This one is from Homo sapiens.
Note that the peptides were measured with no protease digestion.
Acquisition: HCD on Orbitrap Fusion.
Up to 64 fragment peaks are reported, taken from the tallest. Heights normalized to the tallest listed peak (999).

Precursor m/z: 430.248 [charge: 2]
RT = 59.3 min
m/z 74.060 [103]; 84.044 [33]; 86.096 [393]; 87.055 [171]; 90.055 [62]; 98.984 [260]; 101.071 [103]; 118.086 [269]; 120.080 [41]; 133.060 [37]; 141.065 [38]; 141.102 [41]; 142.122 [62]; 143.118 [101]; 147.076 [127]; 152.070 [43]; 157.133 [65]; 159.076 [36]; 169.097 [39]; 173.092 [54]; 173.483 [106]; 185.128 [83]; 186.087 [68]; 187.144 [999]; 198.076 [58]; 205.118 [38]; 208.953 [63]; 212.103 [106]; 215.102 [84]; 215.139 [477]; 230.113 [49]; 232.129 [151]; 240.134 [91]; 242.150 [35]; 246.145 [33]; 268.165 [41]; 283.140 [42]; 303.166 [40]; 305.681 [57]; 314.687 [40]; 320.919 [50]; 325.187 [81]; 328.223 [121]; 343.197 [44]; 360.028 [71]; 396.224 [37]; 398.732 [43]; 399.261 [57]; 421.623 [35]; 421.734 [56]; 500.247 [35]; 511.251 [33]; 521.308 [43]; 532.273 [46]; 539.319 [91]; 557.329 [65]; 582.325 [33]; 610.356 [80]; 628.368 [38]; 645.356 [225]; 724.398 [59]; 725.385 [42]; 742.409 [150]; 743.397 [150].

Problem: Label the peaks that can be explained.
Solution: 118.086 y1, 232.129 y2, 303.166 y3, 532.273 y6, 645.356 y7, 215.139 b2, 328.223 b3, 399.261 b4, 557.329 b6, 628.368 b7, 742.409 b8, 215.102 y2-17, 539.319 b6-18, 610.356 b7-18, 724.398 b8-18, 725.385 b8-17, 74.060 a1, 187.144 a2, 421.734 precursor-17^2, 141.065 int GT-18, 157.133 int LA-28, 159.076 int GT, 173.092 int TA, 185.128 int LA, 186.087 int AN, 212.103 int AGT-18, 230.113 int AGT, 242.150 int LAG, 343.197 int LAGT, 86.096 immonium L/I, 87.055 immonium N

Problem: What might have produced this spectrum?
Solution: TILAGTANV
ID confidence: almost certain

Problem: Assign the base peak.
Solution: m/z 187.144 is a2: the first 2 residues (TI), charge 1+, minus CO.

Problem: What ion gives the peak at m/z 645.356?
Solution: At m/z 645.356: y7, corresponding to the last 7 residues (LAGTANV), charge 1+.

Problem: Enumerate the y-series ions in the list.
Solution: y1, y2, y3, y6 and y7.